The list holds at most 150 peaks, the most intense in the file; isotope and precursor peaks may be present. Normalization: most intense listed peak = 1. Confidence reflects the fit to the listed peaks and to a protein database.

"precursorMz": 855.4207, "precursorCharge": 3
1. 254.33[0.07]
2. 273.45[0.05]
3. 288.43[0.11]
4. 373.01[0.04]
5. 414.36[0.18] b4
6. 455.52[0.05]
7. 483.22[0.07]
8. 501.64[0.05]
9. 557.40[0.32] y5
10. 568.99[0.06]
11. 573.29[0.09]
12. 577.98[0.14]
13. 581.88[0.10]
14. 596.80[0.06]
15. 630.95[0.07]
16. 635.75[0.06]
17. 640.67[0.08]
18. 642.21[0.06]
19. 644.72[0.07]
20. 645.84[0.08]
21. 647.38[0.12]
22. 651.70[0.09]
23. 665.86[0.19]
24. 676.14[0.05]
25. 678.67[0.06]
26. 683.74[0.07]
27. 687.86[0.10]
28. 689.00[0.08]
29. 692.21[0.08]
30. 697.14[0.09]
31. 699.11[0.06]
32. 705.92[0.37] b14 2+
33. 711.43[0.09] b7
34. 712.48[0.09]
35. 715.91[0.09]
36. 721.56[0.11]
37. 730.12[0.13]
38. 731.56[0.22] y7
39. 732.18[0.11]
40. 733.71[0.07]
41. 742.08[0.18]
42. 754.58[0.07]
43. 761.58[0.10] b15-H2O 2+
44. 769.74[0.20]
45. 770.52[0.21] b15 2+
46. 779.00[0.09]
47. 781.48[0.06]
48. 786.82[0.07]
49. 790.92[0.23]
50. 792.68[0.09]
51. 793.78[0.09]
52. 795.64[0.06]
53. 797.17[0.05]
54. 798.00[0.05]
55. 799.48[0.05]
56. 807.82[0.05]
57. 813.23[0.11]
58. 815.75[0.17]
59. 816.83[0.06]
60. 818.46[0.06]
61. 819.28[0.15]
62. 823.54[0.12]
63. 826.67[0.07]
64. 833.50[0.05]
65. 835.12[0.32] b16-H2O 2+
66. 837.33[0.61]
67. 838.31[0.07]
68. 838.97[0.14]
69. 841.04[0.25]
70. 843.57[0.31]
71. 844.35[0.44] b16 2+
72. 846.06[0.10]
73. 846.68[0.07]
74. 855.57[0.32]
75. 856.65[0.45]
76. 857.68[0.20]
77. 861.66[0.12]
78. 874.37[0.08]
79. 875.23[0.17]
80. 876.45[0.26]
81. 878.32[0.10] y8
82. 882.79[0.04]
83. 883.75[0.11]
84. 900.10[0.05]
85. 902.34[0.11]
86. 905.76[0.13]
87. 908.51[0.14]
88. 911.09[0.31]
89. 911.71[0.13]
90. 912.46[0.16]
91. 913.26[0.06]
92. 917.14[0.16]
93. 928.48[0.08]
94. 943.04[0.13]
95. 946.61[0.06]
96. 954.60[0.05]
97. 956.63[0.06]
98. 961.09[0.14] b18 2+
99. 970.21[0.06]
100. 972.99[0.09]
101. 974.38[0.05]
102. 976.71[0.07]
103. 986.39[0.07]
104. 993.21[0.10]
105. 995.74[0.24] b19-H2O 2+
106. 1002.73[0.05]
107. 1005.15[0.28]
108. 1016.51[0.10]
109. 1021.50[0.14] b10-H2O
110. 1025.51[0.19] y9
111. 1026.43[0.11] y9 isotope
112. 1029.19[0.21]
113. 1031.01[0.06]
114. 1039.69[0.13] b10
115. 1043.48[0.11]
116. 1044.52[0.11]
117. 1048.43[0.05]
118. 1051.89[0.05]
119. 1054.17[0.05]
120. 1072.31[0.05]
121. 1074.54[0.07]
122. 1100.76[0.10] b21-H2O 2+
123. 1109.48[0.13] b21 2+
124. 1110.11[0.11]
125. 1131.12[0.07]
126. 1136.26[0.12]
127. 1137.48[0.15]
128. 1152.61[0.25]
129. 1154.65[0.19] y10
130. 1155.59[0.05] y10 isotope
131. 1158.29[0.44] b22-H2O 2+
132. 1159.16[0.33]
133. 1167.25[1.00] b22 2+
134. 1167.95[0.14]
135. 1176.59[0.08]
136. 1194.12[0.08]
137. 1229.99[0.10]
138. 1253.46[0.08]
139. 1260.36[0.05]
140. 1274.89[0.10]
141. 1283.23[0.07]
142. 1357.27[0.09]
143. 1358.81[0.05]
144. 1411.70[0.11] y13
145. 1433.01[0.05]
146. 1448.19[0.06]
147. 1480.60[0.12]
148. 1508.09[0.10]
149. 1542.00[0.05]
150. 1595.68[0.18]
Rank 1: AGERPEAAEKNGTVEFFSSPIDGR (high)
Matched intensity: 27%
Cleavages seen: 12 of 23
Source protein: PTS glucose transporter subunit IIA (CPZ25_020425, A0A4P9CF28)
Location: 581-604
Measured neutral mass: 2563.240 Da
Stretches of unproven order: A1-R4, P5-A7, A8-K10, G12-V14, P20-I21, G23-R24

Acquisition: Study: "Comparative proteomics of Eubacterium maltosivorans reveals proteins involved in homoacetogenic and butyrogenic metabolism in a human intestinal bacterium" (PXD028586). Sample origin: Eubacterium maltosivorans. Cells harvested at late exponential phase; in-stage-tip preparation with DTT reduction, acrylamide alkylation, on-tip trypsin digestion on C18 membranes; nanoLC-MS/MS on an LTQ-Orbitrap XL. Sample details: material: cells; time: late exponential phase. The peptides result from digestion with trypsin. For these spectra the fragmentation method was CID. Low-resolution MS/MS; allow 0.5 m/z on fragment masses.